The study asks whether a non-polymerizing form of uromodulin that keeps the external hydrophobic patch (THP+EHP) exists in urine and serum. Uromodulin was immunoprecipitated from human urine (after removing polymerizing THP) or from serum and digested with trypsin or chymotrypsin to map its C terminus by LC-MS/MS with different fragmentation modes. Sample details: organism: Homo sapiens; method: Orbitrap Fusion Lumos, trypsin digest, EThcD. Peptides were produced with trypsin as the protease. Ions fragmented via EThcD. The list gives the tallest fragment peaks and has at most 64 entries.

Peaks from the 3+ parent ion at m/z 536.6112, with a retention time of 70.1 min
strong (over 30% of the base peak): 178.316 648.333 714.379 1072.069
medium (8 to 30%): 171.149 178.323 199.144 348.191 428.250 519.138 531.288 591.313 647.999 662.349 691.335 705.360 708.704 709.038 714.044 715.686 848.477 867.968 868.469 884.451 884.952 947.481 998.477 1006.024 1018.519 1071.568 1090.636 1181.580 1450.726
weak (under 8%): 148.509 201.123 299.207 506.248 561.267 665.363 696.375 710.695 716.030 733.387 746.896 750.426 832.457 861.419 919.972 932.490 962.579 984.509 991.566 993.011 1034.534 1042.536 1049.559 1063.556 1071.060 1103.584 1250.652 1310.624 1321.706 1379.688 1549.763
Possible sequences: {"IPAEYAGLDRFEAR": "possible", "LPAEYAGLDRFEAR": "possible"}
Peaks accounted for, taking the likeliest candidate:
1034.534	y9
506.248	z4
1018.519	z9
1181.580	z10
1310.624	z11
691.335	z12²⁺
299.207	c3
428.250	c4
591.313	c5
662.349	c6
832.457	c8
947.481	c9
1103.584	c10
1250.652	c11
1379.688	c12
1450.726	c13